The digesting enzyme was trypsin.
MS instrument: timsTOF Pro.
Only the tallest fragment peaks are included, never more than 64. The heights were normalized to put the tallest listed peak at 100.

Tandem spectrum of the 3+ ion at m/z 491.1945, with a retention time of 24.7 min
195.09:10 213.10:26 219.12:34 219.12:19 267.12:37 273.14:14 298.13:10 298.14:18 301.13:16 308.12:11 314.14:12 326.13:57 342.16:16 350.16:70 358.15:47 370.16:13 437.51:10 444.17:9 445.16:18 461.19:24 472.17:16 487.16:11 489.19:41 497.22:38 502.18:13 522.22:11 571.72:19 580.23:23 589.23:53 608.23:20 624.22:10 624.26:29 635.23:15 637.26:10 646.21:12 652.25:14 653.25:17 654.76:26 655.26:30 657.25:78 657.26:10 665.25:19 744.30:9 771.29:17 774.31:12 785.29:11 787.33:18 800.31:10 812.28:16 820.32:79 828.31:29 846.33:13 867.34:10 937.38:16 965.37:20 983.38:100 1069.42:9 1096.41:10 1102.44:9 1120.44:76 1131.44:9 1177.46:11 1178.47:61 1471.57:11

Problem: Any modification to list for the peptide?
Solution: Yes. Mods: carbamidomethylation on C7.

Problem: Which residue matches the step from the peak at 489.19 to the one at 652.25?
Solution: Delta = 163.06; match: tyrosine (Y) (residue mass 163.06).

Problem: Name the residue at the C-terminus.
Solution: H = histidine.

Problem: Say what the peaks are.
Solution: [(350.16, "y3"), (497.22, "y4"), (657.26, "y5"), (820.32, "y6"), (983.38, "y7"), (1120.44, "y8"), (1177.46, "y9"), (589.23, "y9++"), (654.76, "y10++"), (489.19, "b4"), (652.25, "b5"), (267.12, "a2"), (461.19, "a4"), (624.26, "a5"), (1471.57, "parent"), (326.13, "int(MGH)"), (358.15, "int(GHY)"), (445.16, "int(C[+57.0215]FH)"), (487.16, "int(YYC[+57.0215])"), (502.18, "int(C[+57.0215]FHG)"), (624.22, "int(HYYC[+57.0215])"), (655.26, "y10++ isotope")]

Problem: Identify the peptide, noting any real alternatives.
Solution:
* YMGHYYC[+57.0215]FHGH, probability 99%